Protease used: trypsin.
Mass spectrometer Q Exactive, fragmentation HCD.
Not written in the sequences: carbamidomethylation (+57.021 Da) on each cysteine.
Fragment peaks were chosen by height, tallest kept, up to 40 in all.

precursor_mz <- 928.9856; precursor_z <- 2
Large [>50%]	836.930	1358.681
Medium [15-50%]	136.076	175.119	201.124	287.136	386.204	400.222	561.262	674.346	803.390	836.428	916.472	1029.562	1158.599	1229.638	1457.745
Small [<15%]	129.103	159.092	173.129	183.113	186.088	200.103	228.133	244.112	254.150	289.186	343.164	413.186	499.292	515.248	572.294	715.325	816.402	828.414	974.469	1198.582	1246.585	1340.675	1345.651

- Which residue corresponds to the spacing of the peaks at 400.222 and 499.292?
  The spacing of 99.070 matches valine (V), whose residue mass is 99.068.

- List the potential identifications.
  ISAQVEAELIELGEAER 99%

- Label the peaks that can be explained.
  173.129: a2, 175.119: y1, 183.113: b2-H2O, 200.103: AQ internal, 201.124: b2, 228.133: QV internal, 254.150: b3-H2O, 287.136: y2-NH3, 386.204: SAQV internal, 400.222: b4, 499.292: b5, 561.262: y5, 674.346: y6, 803.390: y7, 828.414: b8, 916.472: y8, 1029.562: y9, 1158.599: y10, 1229.638: y11, 1340.675: y12-H2O, 1358.681: y12, 1457.745: y13

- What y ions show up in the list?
  y1, y5, y6, y7, y8, y9, y10, y11, y12 and y13.

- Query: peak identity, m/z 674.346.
  m/z 674.346, ion y6, the last 6 residues (LGEAER), charge 1+.

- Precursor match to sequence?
  Calculation gives m/z 928.9836, hence an error of +2.1 ppm.

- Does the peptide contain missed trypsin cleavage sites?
  It has none.